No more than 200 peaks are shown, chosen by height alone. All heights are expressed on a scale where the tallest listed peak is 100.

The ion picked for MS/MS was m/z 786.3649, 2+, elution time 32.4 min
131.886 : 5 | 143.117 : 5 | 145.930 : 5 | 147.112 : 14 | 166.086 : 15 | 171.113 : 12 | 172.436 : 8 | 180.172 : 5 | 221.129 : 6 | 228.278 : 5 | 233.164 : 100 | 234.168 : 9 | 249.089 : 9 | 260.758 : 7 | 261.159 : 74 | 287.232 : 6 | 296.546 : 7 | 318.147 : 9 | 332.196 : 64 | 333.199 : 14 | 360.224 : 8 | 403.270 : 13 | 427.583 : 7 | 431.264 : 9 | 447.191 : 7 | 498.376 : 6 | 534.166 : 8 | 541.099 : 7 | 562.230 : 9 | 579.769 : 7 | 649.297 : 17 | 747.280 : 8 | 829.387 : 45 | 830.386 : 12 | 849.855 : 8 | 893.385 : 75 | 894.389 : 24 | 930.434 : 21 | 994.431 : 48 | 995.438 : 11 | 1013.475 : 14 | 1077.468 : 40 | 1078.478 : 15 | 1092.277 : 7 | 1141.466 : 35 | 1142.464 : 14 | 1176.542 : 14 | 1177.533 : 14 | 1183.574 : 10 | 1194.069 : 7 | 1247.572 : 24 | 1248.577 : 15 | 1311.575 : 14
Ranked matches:
1) FIAVM[+15.9949]TPM[+15.9949]C[+57.0215]ENVK | secure
Elemental formula: C67H110N16O21S3
Monoisotopic mass: 1570.7194 Da
Precursor error: -2.6 ppm
Explained intensity: 84%
Backbone bonds with an ion: 8 of 12
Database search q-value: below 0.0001
Taxon: Flavobacterium johnsoniae
Order not shown by the fragments: F1-I2, P7-M8, C9-E10, N11-V12
Annotation: 147.112 y1+ +K, 360.224 y3+ +NV, 649.297 y5+ +C[+57.0215]E, 893.385 y7+ +PM[+15.9949], 447.191 y7++, 994.431 y8+ +T, 1141.466 y9+ +M[+15.9949], 1311.575 y11+ +AV, 261.159 b2+ +FI, 332.196 b3+ +A, 431.264 b4+ +V, 829.387 y7-CH4SO+, 930.434 y8-CH4SO+, 1077.468 y9-CH4SO+, 562.230 y9-H2O++, 1176.542 y10-CH4SO+, 1247.572 y11-CH4SO+, 233.164 a2+, 403.270 a4+, 143.117 int. AV-CO, 171.113 int. AV, 249.089 int. M[+15.9949]T, 318.147 int. AVM[+15.9949], 534.166 int. PM[+15.9949]C[+57.0215]E, 747.280 int. PM[+15.9949]C[+57.0215]ENV, 234.168 a2+ isotope, 333.199 b3+ isotope, 830.386 y7-CH4SO+ isotope, 894.389 y7+ isotope, 995.438 y8+ isotope, 1078.478 y9-CH4SO+ isotope, 1142.464 y9+ isotope, 1248.577 y11-CH4SO+ isotope

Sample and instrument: The sample originates from Flavobacterium johnsoniae UW101. Experimental condition: strain: UW101; extract: SDS-PAGE gel bands, trypsin digest. The digesting enzyme was trypsin. Analysis was carried out on Orbitrap Fusion Lumos.